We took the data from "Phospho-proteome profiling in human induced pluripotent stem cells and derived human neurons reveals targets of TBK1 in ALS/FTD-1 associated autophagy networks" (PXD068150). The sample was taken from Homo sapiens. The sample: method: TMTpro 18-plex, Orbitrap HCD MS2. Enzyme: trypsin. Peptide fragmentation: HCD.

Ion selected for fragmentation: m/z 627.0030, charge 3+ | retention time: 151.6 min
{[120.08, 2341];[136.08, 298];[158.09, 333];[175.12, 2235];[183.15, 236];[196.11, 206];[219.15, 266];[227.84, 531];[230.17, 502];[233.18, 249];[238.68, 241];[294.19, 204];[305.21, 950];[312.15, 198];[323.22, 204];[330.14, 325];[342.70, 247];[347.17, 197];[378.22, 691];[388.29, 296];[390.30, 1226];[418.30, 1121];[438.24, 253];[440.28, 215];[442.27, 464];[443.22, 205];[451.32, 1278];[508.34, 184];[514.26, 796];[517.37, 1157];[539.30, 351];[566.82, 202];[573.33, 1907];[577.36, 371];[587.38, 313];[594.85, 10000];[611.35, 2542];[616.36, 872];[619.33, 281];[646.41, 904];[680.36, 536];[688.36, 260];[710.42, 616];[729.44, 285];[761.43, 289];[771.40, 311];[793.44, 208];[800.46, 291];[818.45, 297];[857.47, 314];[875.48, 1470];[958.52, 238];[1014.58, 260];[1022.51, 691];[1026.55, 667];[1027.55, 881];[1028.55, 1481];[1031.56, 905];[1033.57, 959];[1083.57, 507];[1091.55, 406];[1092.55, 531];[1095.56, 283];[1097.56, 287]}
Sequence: [+304.2071]-LVEN[+0.9840]GGM[+15.9949]FVC[+57.0215]K[+304.2071]
Conf.: 0.99
Not ruled out: -
Calculated monoisotopic mass: 1877.9876 Da
Error: -0.2 ppm
Bond coverage: 10 of 10
Source protein: Transcription elongation factor SPT5 (SUPT5H, O00267)
Residues: 629-639
Organism: Homo sapiens
Neutral mass: 1877.987 Da
Annotation:
120.08,Imm-F
305.21,cleaved tag
390.30,a(1)
418.30,b(1)
451.32,y(1)
517.37,b(2)
611.35,y(2)
646.41,b(3)
710.42,y(3)
761.43,b(4)
818.45,b(5)
857.47,b(6)-H2O
875.48,b(6)
958.52,b(7)-CH4SO
1022.51,b(7)